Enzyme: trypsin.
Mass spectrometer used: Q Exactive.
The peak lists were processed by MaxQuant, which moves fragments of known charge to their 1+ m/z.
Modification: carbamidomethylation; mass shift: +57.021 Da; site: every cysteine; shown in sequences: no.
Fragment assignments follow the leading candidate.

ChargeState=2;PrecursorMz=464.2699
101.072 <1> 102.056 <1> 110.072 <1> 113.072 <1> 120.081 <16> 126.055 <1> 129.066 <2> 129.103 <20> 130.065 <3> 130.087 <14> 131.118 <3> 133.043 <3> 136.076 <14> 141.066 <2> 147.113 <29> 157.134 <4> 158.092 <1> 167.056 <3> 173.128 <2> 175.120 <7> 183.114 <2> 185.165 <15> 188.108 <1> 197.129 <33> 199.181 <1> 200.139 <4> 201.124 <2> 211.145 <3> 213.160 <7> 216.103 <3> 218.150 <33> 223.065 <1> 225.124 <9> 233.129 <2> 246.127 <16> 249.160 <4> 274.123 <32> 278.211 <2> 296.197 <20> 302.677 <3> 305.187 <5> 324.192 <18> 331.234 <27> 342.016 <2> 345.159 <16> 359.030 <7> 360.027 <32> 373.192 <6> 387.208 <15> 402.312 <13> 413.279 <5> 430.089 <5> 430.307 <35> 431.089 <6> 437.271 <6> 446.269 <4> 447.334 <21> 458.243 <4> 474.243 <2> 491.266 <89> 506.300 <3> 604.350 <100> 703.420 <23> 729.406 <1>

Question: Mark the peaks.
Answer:
y5: 604.350
y4: 491.266
y2: 218.150
a2: 197.129
LC internal: 274.123
y1: 147.113
y3: 331.234
y6: 703.420
y1-H2O: 129.103
a3: 296.197
b3: 324.192
CLA internal: 345.159
LC-CO internal: 246.127
LCL internal: 387.208
LV-CO internal: 185.165
y1-NH3: 130.087
b2: 225.124
LV internal: 213.160
VLC internal: 373.192
y2-H2O: 200.139
LCLA internal: 458.243
y5 2+: 302.677
imm. C(cam): 133.043
y2-NH3: 201.124
y4-NH3: 474.243
imm. Q: 101.072

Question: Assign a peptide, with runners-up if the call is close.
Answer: (pyro)-QLVLCLAK
Certainty: 99%

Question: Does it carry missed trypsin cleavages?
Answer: None present.

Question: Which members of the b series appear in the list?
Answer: b2 and b3.

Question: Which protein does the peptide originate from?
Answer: CS domain-containing protein (Tb11.01.7120, Q381N7), residues 136 to 143.